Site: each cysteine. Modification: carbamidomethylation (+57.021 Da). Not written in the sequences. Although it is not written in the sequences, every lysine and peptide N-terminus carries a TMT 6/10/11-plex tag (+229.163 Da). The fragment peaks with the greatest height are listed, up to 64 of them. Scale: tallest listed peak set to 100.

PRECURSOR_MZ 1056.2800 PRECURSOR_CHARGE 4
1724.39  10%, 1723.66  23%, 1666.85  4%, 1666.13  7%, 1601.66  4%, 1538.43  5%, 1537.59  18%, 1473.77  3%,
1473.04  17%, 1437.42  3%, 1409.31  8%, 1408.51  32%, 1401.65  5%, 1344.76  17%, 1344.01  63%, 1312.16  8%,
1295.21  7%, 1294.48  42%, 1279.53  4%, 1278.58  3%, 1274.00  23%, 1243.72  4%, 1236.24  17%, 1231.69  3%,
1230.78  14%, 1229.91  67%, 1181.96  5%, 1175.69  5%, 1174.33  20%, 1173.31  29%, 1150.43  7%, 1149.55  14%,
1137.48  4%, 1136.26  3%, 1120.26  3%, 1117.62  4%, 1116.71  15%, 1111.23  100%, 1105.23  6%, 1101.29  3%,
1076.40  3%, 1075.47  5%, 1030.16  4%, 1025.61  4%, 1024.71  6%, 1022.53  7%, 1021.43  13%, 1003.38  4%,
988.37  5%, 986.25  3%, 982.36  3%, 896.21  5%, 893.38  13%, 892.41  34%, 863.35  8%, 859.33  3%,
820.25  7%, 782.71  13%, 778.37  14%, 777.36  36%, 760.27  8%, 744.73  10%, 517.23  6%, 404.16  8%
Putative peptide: SQETGDLDVGGLQETDKIIEVEEEQEDPYLNDR, very high, 99%
Mods: only the fixed ones
Chemical formula: C173[13C]8H287N43[15N]2O70
Calculated mass: 4221.0490 Da
Mass error: +9.9 ppm
Matched intensity: 56%
Bonds covered: 15 of 32
Organism: Homo sapiens
Assignments:
- y3, 404.16
- y4, 517.23
- y6, 777.36
- y6+i, 778.37
- y7, 892.41
- y7+i, 893.38
- y8-18, 1003.38
- y8, 1021.43
- y8+i, 1022.53
- b8, 1075.47
- b8+i, 1076.40
- b17^2, 1116.71
- y9, 1149.55
- y9+i, 1150.43
- b18^2, 1173.31
- b19^2, 1229.91
- y10, 1278.58
- b20^2, 1294.48
- b21^2, 1344.01
- b12, 1401.65
- b22^2, 1408.51
- b23^2, 1473.04
- b24^2, 1537.59
- b27^2, 1723.66

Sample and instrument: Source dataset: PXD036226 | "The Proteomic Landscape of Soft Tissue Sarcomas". Sample source (organism): Homo sapiens. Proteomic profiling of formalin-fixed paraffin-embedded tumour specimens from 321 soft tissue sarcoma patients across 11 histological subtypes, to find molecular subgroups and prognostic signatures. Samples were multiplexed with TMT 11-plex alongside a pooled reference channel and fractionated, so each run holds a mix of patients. Recorded for this sample: material: formalin-fixed paraffin-embedded tumour tissue; clinical group: soft tissue sarcoma; mixed: 10 sarcoma patient samples plus pooled reference; fraction: high-pH fraction 04. Digestion enzyme: trypsin. Precursors were fragmented using CID; instrument: Orbitrap Fusion Lumos. Low-resolution MS/MS; allow 0.5 m/z on fragment masses.